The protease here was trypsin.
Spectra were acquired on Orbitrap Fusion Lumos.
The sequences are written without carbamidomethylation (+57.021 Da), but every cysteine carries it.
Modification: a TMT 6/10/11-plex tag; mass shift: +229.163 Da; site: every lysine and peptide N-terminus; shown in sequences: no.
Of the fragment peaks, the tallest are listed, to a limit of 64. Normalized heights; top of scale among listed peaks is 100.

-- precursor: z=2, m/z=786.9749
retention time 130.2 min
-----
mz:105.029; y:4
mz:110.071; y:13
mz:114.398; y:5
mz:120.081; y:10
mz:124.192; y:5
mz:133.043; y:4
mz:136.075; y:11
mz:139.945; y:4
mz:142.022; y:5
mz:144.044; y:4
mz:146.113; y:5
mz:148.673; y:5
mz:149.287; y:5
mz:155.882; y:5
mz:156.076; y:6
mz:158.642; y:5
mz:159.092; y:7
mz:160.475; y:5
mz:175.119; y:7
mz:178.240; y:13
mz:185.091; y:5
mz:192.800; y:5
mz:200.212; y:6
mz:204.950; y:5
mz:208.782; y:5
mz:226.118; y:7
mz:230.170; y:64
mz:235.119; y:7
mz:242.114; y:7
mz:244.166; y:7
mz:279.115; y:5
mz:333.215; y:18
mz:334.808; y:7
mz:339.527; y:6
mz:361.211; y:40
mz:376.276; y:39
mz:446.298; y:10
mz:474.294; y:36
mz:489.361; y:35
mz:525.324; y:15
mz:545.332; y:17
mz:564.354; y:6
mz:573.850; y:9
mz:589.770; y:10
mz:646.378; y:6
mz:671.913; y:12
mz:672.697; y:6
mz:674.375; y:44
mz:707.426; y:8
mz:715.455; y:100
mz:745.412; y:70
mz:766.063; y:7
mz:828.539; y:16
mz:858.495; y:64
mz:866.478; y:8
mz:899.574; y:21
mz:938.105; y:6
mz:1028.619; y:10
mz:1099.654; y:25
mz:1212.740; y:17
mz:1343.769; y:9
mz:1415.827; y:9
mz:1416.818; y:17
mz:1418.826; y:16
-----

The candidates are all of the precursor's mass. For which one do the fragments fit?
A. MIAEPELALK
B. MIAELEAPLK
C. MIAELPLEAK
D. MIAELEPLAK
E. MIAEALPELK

The answer is E. b and y ions matched in the spectrum: 10 for A, 10 for B, 9 for C, 9 for D and 14 for E.

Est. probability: 99%
Ions assigned:
y1 +K	376.276
y2 +L	489.361
y4 +PE	715.455
y5 +L	828.539
y6 +A	899.574
y7 +E	1028.619
y8 +A	1099.654
y9 +I	1212.740
b1 +M	361.211
b2 +I	474.294
b3 +A	545.332
b4 +E	674.375
b5 +A	745.412
b6 +L	858.495
a1	333.215
a2	446.298
a4	646.378
intact tag	230.170